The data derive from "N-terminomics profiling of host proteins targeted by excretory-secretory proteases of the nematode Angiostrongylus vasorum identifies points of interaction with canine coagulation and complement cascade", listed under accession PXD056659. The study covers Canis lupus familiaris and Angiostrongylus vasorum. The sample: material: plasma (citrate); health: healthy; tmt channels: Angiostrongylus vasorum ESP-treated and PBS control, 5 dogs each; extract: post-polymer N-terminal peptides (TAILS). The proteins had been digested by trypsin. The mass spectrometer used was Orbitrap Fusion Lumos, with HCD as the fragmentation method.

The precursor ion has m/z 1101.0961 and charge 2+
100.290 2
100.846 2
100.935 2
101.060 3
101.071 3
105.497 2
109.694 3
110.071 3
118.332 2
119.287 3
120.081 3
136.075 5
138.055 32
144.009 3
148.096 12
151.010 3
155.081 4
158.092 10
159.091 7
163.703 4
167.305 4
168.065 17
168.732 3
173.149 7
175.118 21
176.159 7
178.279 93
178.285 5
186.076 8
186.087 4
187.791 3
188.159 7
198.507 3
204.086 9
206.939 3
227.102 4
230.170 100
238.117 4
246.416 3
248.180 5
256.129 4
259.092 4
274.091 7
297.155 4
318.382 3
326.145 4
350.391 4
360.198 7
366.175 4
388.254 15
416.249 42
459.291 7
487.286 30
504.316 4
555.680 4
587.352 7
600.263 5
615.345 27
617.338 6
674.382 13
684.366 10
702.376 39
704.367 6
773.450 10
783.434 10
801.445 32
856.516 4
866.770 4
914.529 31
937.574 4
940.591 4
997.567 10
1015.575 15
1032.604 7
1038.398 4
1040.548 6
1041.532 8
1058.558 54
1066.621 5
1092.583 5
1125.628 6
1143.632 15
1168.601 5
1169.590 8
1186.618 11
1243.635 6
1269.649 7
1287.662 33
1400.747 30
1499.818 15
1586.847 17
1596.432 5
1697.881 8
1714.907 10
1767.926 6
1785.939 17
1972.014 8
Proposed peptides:
- (tmt)-WAQSVLTQPASVSGSLGQR (confident, 99%)
PTMs: a TMT 6/10/11-plex tag on the N-terminus
Molecular formula: C93[13C]4H158N27[15N]O30
Error: -1.2 ppm
Residues whose order the peaks leave open: P9-V12, G14-L16, G17-Q18
Matched peaks: y1 at 175.118 | y3 at 360.198 | y6 at 617.338 | y7 at 704.367 | y11 at 1058.558 | y12 at 1186.618 | y13 at 1287.662 | y14 at 1400.747 | y15 at 1499.818 | y16 at 1586.847 | y17 at 1714.907 | y18 at 1785.939 | b1 at 416.249 | b2 at 487.286 | b3 at 615.345 | b4 at 702.376 | b5 at 801.445 | b6 at 914.529 | b7 at 1015.575 | b8 at 1143.632 | y1-NH3 at 158.092 | y11-H2O at 1040.548 | y11-NH3 at 1041.532 | y12-H2O at 1168.601 | y12-NH3 at 1169.590 | y13-H2O at 1269.649 | y17-NH3 at 1697.881 | y18-H2O at 1767.926 | b4-H2O at 684.366 | b5-H2O at 783.434 | b7-H2O at 997.567 | b8-H2O at 1125.628 | a1 at 388.254 | a2 at 459.291 | a3 at 587.352 | a4 at 674.382 | a5 at 773.450 | prec-NH3^2 at 1092.583 | internal-GQ at 186.087 | internal-PAS-H2O at 238.117 | internal-PAS at 256.129 | internal-QPA at 297.155 | immonium Q at 101.071 | immonium W at 159.091 | intact tag at 230.170